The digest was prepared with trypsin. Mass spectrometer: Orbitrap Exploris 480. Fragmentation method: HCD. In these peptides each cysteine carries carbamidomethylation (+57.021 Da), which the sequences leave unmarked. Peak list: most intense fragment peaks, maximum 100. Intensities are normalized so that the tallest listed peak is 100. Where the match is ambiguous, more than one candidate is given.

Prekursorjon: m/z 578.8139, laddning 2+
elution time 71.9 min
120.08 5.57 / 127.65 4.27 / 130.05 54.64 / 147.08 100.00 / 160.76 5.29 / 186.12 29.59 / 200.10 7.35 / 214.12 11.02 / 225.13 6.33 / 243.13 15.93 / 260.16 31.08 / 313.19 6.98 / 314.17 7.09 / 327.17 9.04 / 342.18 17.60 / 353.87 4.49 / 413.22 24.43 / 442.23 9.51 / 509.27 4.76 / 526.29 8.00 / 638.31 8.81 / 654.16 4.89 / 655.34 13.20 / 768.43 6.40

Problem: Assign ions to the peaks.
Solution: 147.08 y(1) +Q; 260.16 y(2) +L; 214.12 b(2) +NV; 342.18 b(3) +Q; 413.22 b(4) +A; 526.29 b(5) +L; 655.34 b(6) +E; 768.43 b(7) +I; 130.05 y(1)-NH3; 243.13 y(2)-NH3; 509.27 b(5)-NH3; 638.31 b(6)-NH3; 186.12 a(2); 200.10 internal-QA; 313.19 internal-QAL; 314.17 internal-ALE

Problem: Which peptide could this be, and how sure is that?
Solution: NVQALEIELQ, probability 0.99

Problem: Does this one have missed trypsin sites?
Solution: It has none.